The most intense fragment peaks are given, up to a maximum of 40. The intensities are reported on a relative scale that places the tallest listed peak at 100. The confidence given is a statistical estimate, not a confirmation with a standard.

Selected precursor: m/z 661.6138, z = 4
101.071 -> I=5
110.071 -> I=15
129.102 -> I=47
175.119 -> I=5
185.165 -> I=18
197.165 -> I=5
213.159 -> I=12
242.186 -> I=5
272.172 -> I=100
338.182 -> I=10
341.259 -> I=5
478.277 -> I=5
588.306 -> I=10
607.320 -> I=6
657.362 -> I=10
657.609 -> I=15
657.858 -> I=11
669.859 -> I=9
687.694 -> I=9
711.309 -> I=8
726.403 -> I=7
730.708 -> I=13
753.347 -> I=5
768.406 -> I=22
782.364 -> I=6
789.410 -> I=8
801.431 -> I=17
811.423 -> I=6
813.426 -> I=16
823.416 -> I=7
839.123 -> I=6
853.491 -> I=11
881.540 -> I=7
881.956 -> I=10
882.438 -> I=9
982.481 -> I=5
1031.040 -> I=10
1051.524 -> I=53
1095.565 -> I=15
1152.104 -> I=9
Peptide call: VLQIKRLDDPELVNEKSNVDYR
Confidence in the match: 0.90
Modified residues: none | Monoisotopic mass: 2642.4028 Da | Precursor error: +8.8 ppm | Neutral mass: 2642.426 Da
Assignments: y1 (175.119), y2 (338.182), y6 (753.347), y18²⁺ (1095.565), y18³⁺ (730.708), y19²⁺ (1152.104), y19³⁺ (768.406), b2 (213.159), a2 (185.165), imm Q (101.071)
Likely interfering peptide: GLVAHECILDPR (2+), giving y2 (272.172), b5 (478.277), b6 (607.320), b8 (823.416), y8 (982.481), b10 (1051.524)

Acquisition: Sample source (organism): Akkermansia muciniphila ATCC BAA-835. Sample details: strain: MucT (ATCC BAA-835); material: cells; medium: basal medium; treatment: vehicle control; time: 21 h. Digestion protease: trypsin. Data were collected with HCD fragmentation on Orbitrap Exploris 480.